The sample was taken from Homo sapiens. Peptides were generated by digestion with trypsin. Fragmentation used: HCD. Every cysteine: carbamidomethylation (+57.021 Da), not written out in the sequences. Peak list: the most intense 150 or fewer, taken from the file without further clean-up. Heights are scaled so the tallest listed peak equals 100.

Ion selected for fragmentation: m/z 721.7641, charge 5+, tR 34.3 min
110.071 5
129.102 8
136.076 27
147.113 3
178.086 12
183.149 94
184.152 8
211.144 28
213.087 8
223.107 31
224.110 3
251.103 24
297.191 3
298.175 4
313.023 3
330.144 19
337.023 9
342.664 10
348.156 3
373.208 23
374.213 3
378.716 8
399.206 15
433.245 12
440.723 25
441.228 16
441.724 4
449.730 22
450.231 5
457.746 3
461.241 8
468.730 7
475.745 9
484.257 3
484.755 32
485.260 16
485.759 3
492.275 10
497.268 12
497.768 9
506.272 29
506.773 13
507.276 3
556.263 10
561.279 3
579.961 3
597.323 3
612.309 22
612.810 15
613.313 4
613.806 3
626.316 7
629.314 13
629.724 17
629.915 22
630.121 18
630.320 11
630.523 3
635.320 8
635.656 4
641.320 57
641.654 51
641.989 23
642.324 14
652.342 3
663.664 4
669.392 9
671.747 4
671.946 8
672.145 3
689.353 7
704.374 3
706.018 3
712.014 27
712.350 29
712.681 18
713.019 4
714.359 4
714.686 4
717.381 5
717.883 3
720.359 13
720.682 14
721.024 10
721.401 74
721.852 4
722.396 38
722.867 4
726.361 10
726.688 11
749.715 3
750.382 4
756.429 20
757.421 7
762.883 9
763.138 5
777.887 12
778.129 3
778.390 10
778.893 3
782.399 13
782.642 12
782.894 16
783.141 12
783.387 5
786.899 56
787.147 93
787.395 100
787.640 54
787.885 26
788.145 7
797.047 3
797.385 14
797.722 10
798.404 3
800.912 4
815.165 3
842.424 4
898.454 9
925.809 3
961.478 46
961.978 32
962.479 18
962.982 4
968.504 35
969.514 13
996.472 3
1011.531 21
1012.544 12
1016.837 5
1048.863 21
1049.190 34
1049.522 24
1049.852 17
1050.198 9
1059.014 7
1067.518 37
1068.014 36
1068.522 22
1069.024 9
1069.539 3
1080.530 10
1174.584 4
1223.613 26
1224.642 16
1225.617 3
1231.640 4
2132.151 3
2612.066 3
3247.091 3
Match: YSPIPPSHHQLTLPDPSHHGLHSTPDSPAKPEK (90%)
Modifications: none; Share of listed intensity explained: 41%; Bond coverage: 15 of 32; Protein: D(2) dopamine receptor (DRD2, P14416); Location: 295-327; Order not shown by the fragments: Y1-S2, P5-L11, P14-D15, P16-S17, H19-S23, P25-D26, P28-K30, P31-E32
Peak identities: 147.113: y1, 373.208: y3, 669.392: y6, 756.429: y7, 378.716: y7^2, 968.504: y9, 484.755: y9^2, 1069.539: y10, 800.912: y15^2, 579.961: y16^3, 961.478: y18^2, 641.320: y18^3, 1067.518: y20^2, 712.014: y20^3, 749.715: y21^3, 1174.584: y22^2, 1048.863: y29^3, 671.747: y31^5, 251.103: b2, 348.156: b3, 461.241: b4, 629.314: b11^2, 842.424: b15^2, 129.102: y1-H2O, 475.745: y9-H2O^2, 1059.014: y20-NH3^2, 330.144: b3-H2O, 223.107: a2, 433.245: a4, 297.191: internal-PAK, 298.175: internal-SPI, 556.263: internal-PPSHH, 110.071: immonium H, 136.076: immonium Y, 224.110: a2 13C, 374.213: y3 13C, 485.260: y9^2 13C, 485.759: y9^2 13C2, 641.654: y18^3 13C, 641.989: y18^3 13C2, 642.324: y18^3 13C3, 671.946: y31^5 13C, 672.145: y31^5 13C2, 712.350: y20^3 13C, 712.681: y20^3 13C2, 713.019: y20^3 13C3, 961.978: y18^2 13C, 962.479: y18^2 13C2, 962.982: y18^2 13C3, 969.514: y9 13C, 1049.190: y29^3 13C, 1049.522: y29^3 13C2, 1049.852: y29^3 13C3, 1068.014: y20^2 13C, 1068.522: y20^2 13C2, 1069.024: y20^2 13C3